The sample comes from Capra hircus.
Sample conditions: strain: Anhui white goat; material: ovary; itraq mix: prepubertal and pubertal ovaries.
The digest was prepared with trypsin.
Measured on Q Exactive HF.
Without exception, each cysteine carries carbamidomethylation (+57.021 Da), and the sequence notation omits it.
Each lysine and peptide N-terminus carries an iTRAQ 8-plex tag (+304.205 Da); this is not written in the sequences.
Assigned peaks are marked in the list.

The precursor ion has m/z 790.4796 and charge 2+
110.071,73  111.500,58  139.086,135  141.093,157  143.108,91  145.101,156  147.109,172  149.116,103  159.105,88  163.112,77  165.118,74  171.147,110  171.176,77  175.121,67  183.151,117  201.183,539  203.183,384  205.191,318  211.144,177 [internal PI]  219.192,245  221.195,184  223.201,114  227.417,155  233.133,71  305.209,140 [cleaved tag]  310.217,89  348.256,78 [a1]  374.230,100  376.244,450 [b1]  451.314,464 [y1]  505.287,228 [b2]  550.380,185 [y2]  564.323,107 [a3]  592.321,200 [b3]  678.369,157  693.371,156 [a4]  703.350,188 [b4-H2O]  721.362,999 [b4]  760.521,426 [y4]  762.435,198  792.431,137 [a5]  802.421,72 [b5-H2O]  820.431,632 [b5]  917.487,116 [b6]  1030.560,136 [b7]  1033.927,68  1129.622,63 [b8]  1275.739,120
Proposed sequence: AESEVPIVK (99%)
Mods: only the fixed ones
Share of listed intensity explained: 54%
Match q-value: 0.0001
Organism: Capra hircus
Neutral mass: 1578.945 Da
Order not shown by the fragments: none